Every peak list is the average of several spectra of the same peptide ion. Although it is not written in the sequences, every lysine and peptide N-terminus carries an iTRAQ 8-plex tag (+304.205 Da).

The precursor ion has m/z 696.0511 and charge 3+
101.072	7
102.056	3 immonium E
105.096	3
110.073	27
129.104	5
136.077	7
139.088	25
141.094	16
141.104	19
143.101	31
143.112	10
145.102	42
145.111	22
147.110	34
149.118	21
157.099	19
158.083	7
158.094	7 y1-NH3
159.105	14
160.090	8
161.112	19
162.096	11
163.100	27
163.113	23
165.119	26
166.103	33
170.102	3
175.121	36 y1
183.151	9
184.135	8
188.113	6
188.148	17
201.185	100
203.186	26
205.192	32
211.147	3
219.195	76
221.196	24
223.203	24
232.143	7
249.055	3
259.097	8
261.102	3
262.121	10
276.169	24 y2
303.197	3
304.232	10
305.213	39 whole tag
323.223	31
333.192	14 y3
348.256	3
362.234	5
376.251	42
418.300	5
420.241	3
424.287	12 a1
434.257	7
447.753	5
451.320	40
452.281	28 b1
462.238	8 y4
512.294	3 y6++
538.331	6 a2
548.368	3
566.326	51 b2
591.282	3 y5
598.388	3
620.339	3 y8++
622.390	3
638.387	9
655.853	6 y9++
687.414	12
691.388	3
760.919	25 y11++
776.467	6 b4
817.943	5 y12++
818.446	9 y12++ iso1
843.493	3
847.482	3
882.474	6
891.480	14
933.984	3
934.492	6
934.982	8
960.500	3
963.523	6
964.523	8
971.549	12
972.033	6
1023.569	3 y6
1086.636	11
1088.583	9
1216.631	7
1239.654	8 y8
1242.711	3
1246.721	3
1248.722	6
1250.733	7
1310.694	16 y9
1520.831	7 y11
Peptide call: FNPIASEKEEGTR
Conf.: 99%
Lower-ranked matches: none close
Modifications: only the fixed ones | Formula: C77[13C]14H148N24[15N]2O29 | Monoisotopic mass: 2085.1316 Da | Backbone bonds with an ion: 10 of 12 | Taxon: Escherichia coli

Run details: The sample was obtained from Escherichia coli. Precursors were fragmented using HCD.